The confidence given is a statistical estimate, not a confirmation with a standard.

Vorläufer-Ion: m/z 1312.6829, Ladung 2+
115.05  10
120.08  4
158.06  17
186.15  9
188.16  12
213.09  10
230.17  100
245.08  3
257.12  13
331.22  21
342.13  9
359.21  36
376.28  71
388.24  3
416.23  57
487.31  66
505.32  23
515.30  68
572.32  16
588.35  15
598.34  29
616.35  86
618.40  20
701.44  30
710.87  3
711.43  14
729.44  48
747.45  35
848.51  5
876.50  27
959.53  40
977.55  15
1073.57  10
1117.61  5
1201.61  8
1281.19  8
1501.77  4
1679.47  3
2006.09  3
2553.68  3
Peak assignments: immonium F at 120.08; PD internal at 213.09; intact tag at 230.17; DE internal at 245.08; a1 at 331.22; PDE internal at 342.13; b1 at 359.21; y1 at 376.28; a2 at 388.24; b2 at 416.23; a3 at 487.31; y2 at 505.32; b3 at 515.30; a4 at 588.35; b4-H2O at 598.34; b4 at 616.35; y3 at 618.40; a5 at 701.44; b5-H2O at 711.43; b5 at 729.44; y4 at 747.45; a6 at 848.51; b6 at 876.50; y6 at 959.53; b7 at 977.55; y7 at 1073.57; b9-CH4SO at 1117.61
Plausible peptides: {"[+229.1629]-EGVTIFTM[+15.9949]GIEGANPDELEK[+229.1629]": "confident"}
Molecular formula: C109[13C]8H188N24[15N]2O39S; Monoisotopic mass: 2623.3457 Da; Precursor error: +2.1 ppm; Backbone bonds with an ion: 13 of 19; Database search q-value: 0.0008; Protein's organism: Mus musculus; Observed mass: 2623.351 Da

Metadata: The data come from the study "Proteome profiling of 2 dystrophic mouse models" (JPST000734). The sample was taken from Mus musculus. Sample details: strain: C57BL/6 background; material: tibialis anterior muscle; health: mixed: healthy and Duchenne muscular dystrophy models; time: 80 weeks of age; multiplexed genotypes: wild type, mdx, mdx52 (3 mice each); fraction: IEF fraction 13. For digestion, trypsin was used. Fragment spectra were generated by HCD and measured on Q Exactive.